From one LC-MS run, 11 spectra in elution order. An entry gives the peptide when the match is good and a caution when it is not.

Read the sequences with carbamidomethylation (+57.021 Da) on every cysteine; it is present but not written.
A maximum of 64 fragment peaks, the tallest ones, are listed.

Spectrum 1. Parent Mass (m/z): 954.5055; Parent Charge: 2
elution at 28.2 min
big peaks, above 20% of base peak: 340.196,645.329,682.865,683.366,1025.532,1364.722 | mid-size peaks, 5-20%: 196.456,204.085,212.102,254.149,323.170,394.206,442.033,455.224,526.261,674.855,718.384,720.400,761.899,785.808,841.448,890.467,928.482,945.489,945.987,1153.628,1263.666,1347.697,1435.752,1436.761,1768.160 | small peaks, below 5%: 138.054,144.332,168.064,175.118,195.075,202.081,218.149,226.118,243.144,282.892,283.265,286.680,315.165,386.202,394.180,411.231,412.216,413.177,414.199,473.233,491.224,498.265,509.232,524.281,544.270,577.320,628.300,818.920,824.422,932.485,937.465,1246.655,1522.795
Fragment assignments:
| m/z | ion |
|---|---|
| 175.118 | y1 +R |
| 645.329 | y6 |
| 841.448 | y8 +PV |
| 928.482 | y9 +S |
| 1025.532 | y10 +P |
| 1153.628 | y11 +K |
| 577.320 | y11^2 |
| 1364.722 | y13 +PN |
| 682.865 | y13^2 |
| 1435.752 | y14 +A |
| 718.384 | y14^2 |
| 1522.795 | y15 +S |
| 761.899 | y15^2 |
| 818.920 | y16^2 +N |
| 386.202 | b4 |
| 473.233 | b5 +S |
| 544.270 | b6 +A |
| 1263.666 | b13 |
| 628.300 | y6-NH3 |
| 824.422 | y8-NH3 |
| 1347.697 | y13-NH3 |
| 254.149 | b3-H2O |
| 455.224 | b5-H2O |
| 526.261 | b6-H2O |
| 945.489 | prec-H2O^2 |
| 945.987 | prec-NH3^2 |
| 202.081 | int. NS |
| 212.102 | int. PN |
| 243.144 | int. NK |
| 315.165 | int. SLN |
| 340.196 | int. PNK |
| 411.231 | int. APNK |
| 412.216 | int. VPTN |
| 414.199 | int. PTNT |
| 524.281 | int. PNKPS |
| 683.366 | y13^2 M+1 |
| 1436.761 | y14 M+1 |
Assignment: ASLNSAPNKPSPVPTNTGR - 0.90
Share of listed intensity explained: 79%
Cleavages seen: 10 of 18

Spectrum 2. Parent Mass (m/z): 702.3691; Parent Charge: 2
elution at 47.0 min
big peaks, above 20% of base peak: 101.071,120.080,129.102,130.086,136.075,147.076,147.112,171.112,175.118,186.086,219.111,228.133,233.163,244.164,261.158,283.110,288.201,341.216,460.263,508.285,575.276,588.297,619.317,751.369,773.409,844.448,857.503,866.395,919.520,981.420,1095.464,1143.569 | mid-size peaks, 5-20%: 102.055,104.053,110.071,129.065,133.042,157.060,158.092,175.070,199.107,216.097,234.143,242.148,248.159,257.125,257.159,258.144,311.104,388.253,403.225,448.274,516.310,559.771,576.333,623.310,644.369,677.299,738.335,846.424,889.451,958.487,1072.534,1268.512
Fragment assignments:
| m/z | ion |
|---|---|
| 147.112 | y1 +K |
| 388.253 | y3 +LQ |
| 516.310 | y4 +Q |
| 644.369 | y5 +Q |
| 773.409 | y6 +E |
| 844.448 | y7 +A |
| 958.487 | y8 +N |
| 1072.534 | y9 +N |
| 1143.569 | y10 +A |
| 261.158 | b2 +IF |
| 129.102 | y1-H2O |
| 130.086 | y1-NH3 |
| 257.159 | y2-H2O |
| 258.144 | y2-NH3 |
| 233.163 | a2 |
| 101.071 | imm Q |
| 102.055 | imm E |
| 120.080 | imm F |
Assignment: IFANNAEQQLQK - 0.99
Share of listed intensity explained: 35%
Cleavages seen: 9 of 11

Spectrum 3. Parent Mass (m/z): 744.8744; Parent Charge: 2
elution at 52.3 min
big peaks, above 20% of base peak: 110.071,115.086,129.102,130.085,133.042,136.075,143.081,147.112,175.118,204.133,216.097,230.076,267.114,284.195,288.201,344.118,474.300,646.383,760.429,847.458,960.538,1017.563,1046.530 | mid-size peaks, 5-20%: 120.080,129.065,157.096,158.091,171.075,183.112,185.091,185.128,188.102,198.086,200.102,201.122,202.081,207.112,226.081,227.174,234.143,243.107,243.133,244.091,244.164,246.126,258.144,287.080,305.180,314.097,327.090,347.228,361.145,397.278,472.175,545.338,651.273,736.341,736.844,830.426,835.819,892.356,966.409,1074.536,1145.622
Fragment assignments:
| m/z | ion |
|---|---|
| 175.118 | y1 +R |
| 288.201 | y2 +L |
| 474.300 | y4 +SV |
| 545.338 | y5 +A |
| 646.383 | y6 +T |
| 760.429 | y7 +N |
| 847.458 | y8 +S |
| 960.538 | y9 +L |
| 1017.563 | y10 +G |
| 1145.622 | y11 +Q |
| 230.076 | b2 +ND |
| 344.118 | b3 +N |
| 472.175 | b4 +Q |
| 158.091 | y1-NH3 |
| 830.426 | y8-NH3 |
| 327.090 | b3-NH3 |
| 202.081 | a2 |
| 258.144 | int. GLS |
Assignment: NDNQGLSNTASVLR - 0.99
Share of listed intensity explained: 35%
Cleavages seen: 11 of 13

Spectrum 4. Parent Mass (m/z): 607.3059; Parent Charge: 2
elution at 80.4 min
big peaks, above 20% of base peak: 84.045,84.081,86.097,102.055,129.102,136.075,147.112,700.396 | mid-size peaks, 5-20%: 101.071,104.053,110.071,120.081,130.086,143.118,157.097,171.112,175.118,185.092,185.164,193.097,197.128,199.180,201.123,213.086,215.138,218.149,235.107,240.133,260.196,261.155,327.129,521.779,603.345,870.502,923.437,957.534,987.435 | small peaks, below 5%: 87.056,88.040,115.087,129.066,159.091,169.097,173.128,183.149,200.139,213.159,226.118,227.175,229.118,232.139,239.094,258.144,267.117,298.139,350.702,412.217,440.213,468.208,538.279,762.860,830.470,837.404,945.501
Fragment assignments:
| m/z | ion |
|---|---|
| 175.118 | y1 +R |
| 987.435 | y8 |
| 227.175 | b2 +LL |
| 923.437 | y8-CH4SO |
| 199.180 | a2 |
| 86.097 | imm L/I |
| 87.056 | imm N |
| 104.053 | imm M |
| 136.075 | imm Y |
Assignment: LLSNM[Oxidation]MLGYR - 0.30; alternatively LLSNMM[Oxidation]LGYR - 0.30; alternatively something else - 0.40

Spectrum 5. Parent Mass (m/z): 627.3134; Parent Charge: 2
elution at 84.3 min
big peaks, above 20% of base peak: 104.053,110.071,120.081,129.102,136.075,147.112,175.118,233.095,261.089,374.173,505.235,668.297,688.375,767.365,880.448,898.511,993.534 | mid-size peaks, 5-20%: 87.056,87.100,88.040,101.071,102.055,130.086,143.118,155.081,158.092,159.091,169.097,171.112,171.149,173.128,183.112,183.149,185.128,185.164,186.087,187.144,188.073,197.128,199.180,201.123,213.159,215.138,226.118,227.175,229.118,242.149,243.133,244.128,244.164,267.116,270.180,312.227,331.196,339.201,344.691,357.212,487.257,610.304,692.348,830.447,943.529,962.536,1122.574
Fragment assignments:
| m/z | ion |
|---|---|
| 175.118 | y1 +R |
| 505.235 | y4 +SQD |
| 668.297 | y5 +Y |
| 767.365 | y6 +V |
| 880.448 | y7 +L |
| 993.534 | y8 +L |
| 1122.574 | y9 +E |
| 261.089 | b2 +ME |
| 374.173 | b3 +L |
| 487.257 | b4 +L |
| 158.092 | y1-NH3 |
| 233.095 | a2 |
| 185.164 | int. LV-CO |
| 199.180 | int. LL-CO |
| 213.159 | int. LV |
| 215.138 | int. EL-CO |
| 227.175 | int. LL |
| 243.133 | int. EL |
| 88.040 | imm D |
| 101.071 | imm Q |
| 102.055 | imm E |
| 104.053 | imm M |
| 136.075 | imm Y |
Assignment: MELLVYSQDR - 0.99
Share of listed intensity explained: 56%
Cleavages seen: 7 of 9

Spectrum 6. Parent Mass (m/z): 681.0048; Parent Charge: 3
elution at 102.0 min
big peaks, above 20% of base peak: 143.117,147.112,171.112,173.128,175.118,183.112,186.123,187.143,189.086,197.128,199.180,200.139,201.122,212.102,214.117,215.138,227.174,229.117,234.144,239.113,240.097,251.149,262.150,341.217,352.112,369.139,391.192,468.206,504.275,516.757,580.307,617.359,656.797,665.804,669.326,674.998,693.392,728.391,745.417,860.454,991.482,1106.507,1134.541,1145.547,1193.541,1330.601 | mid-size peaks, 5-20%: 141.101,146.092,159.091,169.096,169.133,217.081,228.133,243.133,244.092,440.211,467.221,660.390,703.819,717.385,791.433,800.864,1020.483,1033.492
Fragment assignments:
| m/z | ion |
|---|---|
| 175.118 | y1 +R |
| 262.150 | y2 +S |
| 391.192 | y3 +E |
| 504.275 | y4 +L |
| 617.359 | y5 +I |
| 745.417 | y6 +Q |
| 991.482 | y8 +MD |
| 1106.507 | y9 +D |
| 1193.541 | y10 +S |
| 1330.601 | y11 +H |
| 665.804 | y11^2 |
| 728.391 | y6-NH3 |
| 656.797 | y11-H2O^2 |
| 239.113 | b2-H2O |
| 240.097 | b2-NH3 |
| 369.139 | b3-NH3 |
| 467.221 | b4-H2O |
| 468.206 | b4-NH3 |
| 580.307 | b5-H2O |
| 693.392 | b6-H2O |
| 1033.492 | b9-NH3 |
| 516.757 | b9-H2O^2 |
| 703.819 | b12-H2O^2 |
| 674.998 | prec-H2O^3 |
| 189.086 | int. ES-CO |
| 199.180 | int. LI-CO |
| 201.122 | int. EV-CO |
| 215.138 | int. LE-CO |
| 217.081 | int. ES |
| 227.174 | int. LI |
| 229.117 | int. EV |
| 243.133 | int. LE |
| 244.092 | int. DQ |
| 251.149 | int. IH |
Assignment: QQEVLIHSDMDQILESR - 0.99
Share of listed intensity explained: 64%
Cleavages seen: 10 of 16

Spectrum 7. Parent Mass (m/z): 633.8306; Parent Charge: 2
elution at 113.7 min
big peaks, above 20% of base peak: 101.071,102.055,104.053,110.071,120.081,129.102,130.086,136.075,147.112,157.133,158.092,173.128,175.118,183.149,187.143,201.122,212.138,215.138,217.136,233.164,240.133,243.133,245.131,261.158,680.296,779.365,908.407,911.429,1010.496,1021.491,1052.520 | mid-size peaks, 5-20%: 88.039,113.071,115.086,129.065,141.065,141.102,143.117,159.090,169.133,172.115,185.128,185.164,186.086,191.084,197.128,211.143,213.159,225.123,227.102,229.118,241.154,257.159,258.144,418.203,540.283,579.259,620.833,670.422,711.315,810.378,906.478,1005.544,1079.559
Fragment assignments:
| m/z | ion |
|---|---|
| 147.112 | y1 +K |
| 1052.520 | y10 |
| 215.138 | b2 +TL |
| 129.102 | y1-H2O |
| 130.086 | y1-NH3 |
| 197.128 | b2-H2O |
| 187.143 | a2 |
| 88.039 | imm D |
| 120.081 | imm F |
Assignment: TLGDAFSDLSLK - 0.60; alternatively something else - 0.40

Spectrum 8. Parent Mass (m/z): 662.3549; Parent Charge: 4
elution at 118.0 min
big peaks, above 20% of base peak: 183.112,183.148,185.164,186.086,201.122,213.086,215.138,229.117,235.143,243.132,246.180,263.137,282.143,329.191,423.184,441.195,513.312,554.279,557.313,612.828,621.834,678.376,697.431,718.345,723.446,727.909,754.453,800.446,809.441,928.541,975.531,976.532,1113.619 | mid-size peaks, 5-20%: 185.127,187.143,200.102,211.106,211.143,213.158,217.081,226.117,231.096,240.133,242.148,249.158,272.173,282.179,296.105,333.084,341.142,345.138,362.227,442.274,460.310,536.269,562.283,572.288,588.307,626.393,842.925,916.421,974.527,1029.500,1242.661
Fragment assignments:
| m/z | ion |
|---|---|
| 246.180 | y2 +VK |
| 460.310 | y4 +TI |
| 800.446 | y7 +PQD |
| 928.541 | y8 +K |
| 1113.619 | y10 +GQ |
| 557.313 | y10^2 |
| 1242.661 | y11 +E |
| 621.834 | y11^2 |
| 678.376 | y12^2 +L |
| 727.909 | y13^2 +V |
| 809.441 | y14^2 +Y |
| 229.117 | b2 +EV |
| 572.288 | b5 +ETI |
| 916.421 | b8 +QTD |
| 1029.500 | b9 +I |
| 612.828 | y11-H2O^2 |
| 211.106 | b2-H2O |
| 441.195 | b4-H2O |
| 554.279 | b5-H2O |
| 201.122 | a2 |
| 185.164 | int. VL-CO |
| 186.086 | int. GQ |
| 187.143 | int. TI-CO |
| 213.086 | int. ET-H2O |
| 213.158 | int. VL |
| 215.138 | int. TI |
| 217.081 | int. TD |
| 226.117 | int. PQ |
| 231.096 | int. ET |
| 235.143 | int. YV-CO |
| 242.148 | int. IQ |
| 243.132 | int. LE |
| 263.137 | int. YV |
| 341.142 | int. PQD |
| 345.138 | int. QTD |
Assignment: EVETIQTDIYVLEGQKPQDTIVK - 0.99
Share of listed intensity explained: 59%
Cleavages seen: 12 of 22

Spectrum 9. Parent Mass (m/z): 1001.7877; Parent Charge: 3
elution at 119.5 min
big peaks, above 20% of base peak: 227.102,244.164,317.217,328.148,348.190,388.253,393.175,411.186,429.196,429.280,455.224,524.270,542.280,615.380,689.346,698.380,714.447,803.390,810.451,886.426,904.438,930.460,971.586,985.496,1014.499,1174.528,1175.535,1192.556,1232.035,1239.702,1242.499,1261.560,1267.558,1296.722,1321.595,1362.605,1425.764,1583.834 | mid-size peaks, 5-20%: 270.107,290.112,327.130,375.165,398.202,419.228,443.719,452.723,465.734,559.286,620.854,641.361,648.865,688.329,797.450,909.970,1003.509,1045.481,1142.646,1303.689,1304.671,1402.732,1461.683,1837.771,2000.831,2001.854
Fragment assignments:
| m/z | ion |
|---|---|
| 930.460 | y8 |
| 465.734 | y8^2 |
| 1045.481 | y9 +D |
| 1192.556 | y10 +F |
| 1321.595 | y11 +E |
| 1242.499 | b11 |
| 688.329 | y6-NH3 |
| 1175.535 | y10-NH3 |
| 985.496 | y17-H2O^2 |
| 290.112 | a3 |
Assignment: MDASPCGHCLIINNVEFDPQSELSNR - 0.60; alternatively something else - 0.40

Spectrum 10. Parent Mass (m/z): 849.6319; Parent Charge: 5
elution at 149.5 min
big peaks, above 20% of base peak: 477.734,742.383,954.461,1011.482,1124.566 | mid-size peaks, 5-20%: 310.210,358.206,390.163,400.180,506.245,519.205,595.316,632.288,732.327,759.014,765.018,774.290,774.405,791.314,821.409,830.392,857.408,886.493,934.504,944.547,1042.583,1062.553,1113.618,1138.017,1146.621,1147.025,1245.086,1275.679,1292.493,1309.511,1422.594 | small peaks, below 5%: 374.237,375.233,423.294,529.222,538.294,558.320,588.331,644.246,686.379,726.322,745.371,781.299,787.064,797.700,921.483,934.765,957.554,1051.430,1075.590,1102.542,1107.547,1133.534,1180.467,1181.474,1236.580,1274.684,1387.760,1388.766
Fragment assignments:
| m/z | ion |
|---|---|
| 358.206 | y3 +NPK |
| 558.320 | y5 +SL |
| 686.379 | y6 +Q |
| 886.493 | y8 +SL |
| 1042.583 | y10 +GV |
| 1113.618 | y11 +A |
| 1147.025 | b21^2 |
| 765.018 | b21^3 |
| 1245.086 | b23^2 +PV |
| 830.392 | b23^3 |
| 1138.017 | b21-H2O^2 |
Assignment: LHLHPSSCHGWIVGEHGDSSVPVWSGVNVAGVSLQSLNPK - 0.60; alternatively something else - 0.40
Apparently also in the isolation window: DGNLEDFPYEELLGPDFGYVTR, charge 3, m/z 849.40; its peaks: y3 375.233, b4 400.180, b5 529.222, y4 538.294, y5 595.316, b6 644.246, y6 742.383, b7 791.314, y7 857.408, y8 954.461, y9 1011.482, b9 1051.430, y10 1124.566, b10 1180.467, b11 1309.511, b12 1422.594

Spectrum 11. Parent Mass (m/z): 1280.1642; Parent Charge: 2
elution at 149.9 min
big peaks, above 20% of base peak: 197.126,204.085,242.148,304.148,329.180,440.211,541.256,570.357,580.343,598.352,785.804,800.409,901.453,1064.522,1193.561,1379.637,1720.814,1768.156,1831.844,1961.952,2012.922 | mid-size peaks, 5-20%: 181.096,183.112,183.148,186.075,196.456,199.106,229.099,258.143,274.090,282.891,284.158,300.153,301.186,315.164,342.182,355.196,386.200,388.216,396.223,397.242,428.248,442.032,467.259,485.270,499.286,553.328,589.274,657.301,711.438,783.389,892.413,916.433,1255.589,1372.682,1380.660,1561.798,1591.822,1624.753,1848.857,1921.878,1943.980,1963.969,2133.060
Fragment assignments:
| m/z | ion |
|---|---|
| 800.409 | y7 |
| 901.453 | y8 +T |
| 1064.522 | y9 +Y |
| 1193.561 | y10 +E |
| 1379.637 | y11 +W |
| 1720.814 | y14 +PML |
| 1848.857 | y15 +Q |
| 1961.952 | y16 +I |
| 329.180 | b4 |
| 428.248 | b5 +V |
| 485.270 | b6 +G |
| 598.352 | b7 +L |
| 711.438 | b8 +I |
| 783.389 | y7-NH3 |
| 1831.844 | y15-NH3 |
| 916.433 | y15-NH3^2 |
| 467.259 | b6-H2O |
| 580.343 | b7-H2O |
| 301.186 | a4 |
| 570.357 | a7 |
| 181.096 | int. TP-H2O |
| 199.106 | int. TP |
| 229.099 | int. PM |
| 242.148 | int. IQ |
| 258.143 | int. SGL |
| 342.182 | int. PML |
| 440.211 | int. PNLD |
| 657.301 | int. PMLWE |
Assignment: ASGLVGLIQPMLWEYTPNLDVDK - 0.99
Share of listed intensity explained: 55%
Cleavages seen: 11 of 22

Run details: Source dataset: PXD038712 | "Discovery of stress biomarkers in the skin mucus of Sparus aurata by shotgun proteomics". Origin (species): Sparus aurata. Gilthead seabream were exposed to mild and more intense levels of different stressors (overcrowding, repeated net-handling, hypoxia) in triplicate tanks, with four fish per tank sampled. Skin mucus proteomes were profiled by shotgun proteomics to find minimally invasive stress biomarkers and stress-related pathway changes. Recorded for this sample: material: skin mucus; treatment: hypoxia. The proteins were cleaved with trypsin. The data come from Q Exactive.